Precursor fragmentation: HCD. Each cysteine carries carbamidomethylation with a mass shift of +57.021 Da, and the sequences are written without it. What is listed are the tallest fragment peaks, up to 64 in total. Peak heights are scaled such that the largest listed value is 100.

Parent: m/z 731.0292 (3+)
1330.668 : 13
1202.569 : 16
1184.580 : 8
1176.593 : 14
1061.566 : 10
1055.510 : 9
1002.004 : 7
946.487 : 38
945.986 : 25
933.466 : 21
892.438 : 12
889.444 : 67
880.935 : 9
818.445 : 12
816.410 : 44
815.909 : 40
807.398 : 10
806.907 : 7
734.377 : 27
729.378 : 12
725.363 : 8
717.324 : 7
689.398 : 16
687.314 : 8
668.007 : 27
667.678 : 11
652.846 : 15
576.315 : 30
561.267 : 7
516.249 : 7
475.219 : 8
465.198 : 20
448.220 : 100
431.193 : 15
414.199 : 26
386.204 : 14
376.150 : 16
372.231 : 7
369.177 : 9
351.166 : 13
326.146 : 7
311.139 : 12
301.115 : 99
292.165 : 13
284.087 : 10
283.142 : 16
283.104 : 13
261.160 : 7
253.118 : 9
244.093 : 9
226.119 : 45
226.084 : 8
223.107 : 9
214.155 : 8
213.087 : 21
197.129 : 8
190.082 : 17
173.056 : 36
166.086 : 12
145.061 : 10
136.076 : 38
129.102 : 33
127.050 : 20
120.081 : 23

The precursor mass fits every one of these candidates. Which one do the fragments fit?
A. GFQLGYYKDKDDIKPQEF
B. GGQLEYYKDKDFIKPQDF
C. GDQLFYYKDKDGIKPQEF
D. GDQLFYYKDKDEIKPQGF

D, i.e. GDQLFYYKDKDEIKPQGF. The number of matched b and y ions is 1 for A, 1 for B, 15 for C and 19 for D.

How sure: 0.99
What each peak is: 120.08 imm F | 136.08 imm Y | 145.06 a2 | 166.09 y1 | 173.06 b2 | 223.11 y2 | 226.12 internal PQ | 244.09 internal DQ | 261.16 internal LF | 283.10 b3-H2O | 283.14 internal PQG | 284.09 b3-NH3 | 292.17 internal YK | 301.12 b3 | 311.14 internal FY | 351.17 y3 | 386.20 a4 | 414.20 b4 | 431.19 y4-NH3 | 448.22 y4 | 561.27 b5 | 576.32 y5 | 652.85 y11++ | 689.40 y6 | 734.38 y12++ | 806.91 y13-H2O++ | 807.40 y13-NH3++ | 815.91 y13++ | 816.41 y13++ 13C | 818.45 y7 | 880.94 y14-NH3++ | 889.44 y14++ | 933.47 y8 | 945.99 y15++ | 946.49 y15++ 13C | 1061.57 y9 | 1176.59 y10